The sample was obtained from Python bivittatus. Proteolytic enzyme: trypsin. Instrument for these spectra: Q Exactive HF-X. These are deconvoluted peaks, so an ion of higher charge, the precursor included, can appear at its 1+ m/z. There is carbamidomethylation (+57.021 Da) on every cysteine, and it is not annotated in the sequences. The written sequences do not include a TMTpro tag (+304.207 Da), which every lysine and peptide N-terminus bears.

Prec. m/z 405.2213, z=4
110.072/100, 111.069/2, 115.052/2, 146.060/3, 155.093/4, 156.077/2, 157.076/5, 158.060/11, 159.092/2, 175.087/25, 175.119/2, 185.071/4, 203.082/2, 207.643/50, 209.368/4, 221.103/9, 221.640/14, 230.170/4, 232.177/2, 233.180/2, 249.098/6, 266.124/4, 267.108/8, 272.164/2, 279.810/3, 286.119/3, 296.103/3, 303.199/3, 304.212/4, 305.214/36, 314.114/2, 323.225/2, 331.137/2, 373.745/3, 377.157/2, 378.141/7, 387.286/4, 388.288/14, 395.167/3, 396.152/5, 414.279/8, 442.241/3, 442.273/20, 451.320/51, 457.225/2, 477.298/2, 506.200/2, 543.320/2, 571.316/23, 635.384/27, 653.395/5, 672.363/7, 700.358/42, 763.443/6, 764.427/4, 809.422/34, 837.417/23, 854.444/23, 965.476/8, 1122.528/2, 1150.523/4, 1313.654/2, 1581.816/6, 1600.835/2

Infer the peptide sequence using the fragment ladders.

Precursor m/z 405.2213, charge 4+, neutral mass 1616.856 Da.

b ladder from the N-terminus, baseline proton = 1.007:
b1 442.273: +441.266 = H with the terminal +304.21
b2 571.316: +129.043 = E
b3 700.358: +129.042 = E
b4 837.417: +137.059 = H
b5 965.476: +128.059 = Q
MH+ minus water minus the last b ion: 634.38 = a gap, not read here

These steps get as far as HEEHQ[634.38 Da], leaving the gaps open.

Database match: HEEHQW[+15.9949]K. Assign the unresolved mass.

The gap of 634.38 is W[+15.9949]K[+304.2071], calculated 634.376.
Its calculated mass is 1616.856 Da, and the precursor gives 1616.856.

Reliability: 90%
Peak labels:
110.072 → immonium H
159.092 → immonium W
221.640 → b1^2
249.098 → internal EH-18
266.124 → internal HQ
267.108 → internal EH
279.810 → b4^3
305.214 → intact tag
377.157 → internal EHQ-18
378.141 → internal EEH-18
395.167 → internal EHQ
396.152 → internal EEH
414.279 → a1
442.273 → b1
451.320 → y1
543.320 → a2
571.316 → b2
635.384 → y2-18
653.395 → y2
672.363 → a3
700.358 → b3
763.443 → y3-18
764.427 → y3-17
809.422 → a4
837.417 → b4
965.476 → b5
1150.523 → b6-17